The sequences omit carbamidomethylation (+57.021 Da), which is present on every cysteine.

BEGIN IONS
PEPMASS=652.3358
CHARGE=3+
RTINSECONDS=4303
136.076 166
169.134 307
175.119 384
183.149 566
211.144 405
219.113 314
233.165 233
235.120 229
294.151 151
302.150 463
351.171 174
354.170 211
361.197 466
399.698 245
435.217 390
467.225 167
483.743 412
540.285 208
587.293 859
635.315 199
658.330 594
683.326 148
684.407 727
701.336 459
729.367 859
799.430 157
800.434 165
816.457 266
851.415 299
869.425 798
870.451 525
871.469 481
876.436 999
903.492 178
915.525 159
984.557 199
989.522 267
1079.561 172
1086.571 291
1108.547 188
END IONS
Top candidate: HPHSELPAPLFAAPEWR
Match confidence: confident
Molecular formula: C92H131N25O23 | Precursor error: +0.3 ppm | Matched intensity: 70% | Bonds covered: 11 of 16 | Protein match: Uncharacterized protein (MXAN_5175, Q1D1Z5) | Location: 427-443 | Species: Myxococcus xanthus | Observed mass: 1953.986 Da
Fragment annotation:
mz,ion
175.12,y1
183.15,int(LP-CO)
211.14,int(LP)
219.11,int(FA)
235.12,b2
294.15,y4++
351.17,b6++
354.17,b3-H2O
361.20,y2
399.70,b7++
435.22,b8++
467.23,int(HSEL)
483.74,b9++
540.29,b10++
587.29,y4
658.33,y5
683.33,b6-H2O
701.34,b6
729.37,y6
851.42,b8-H2O
869.43,b8
876.44,y7
989.52,y8
1079.56,b10
1086.57,y9

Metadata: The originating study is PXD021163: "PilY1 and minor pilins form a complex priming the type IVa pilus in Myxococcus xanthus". Sample: Myxococcus xanthus DK 1622. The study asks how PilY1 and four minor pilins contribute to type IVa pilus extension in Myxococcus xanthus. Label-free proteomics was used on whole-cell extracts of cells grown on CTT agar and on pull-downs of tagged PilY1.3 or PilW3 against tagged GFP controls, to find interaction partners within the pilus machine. Sample conditions: strain: DK1622 derivative. Proteolysis was carried out with trypsin. Tandem mass spectra were obtained on Q Exactive.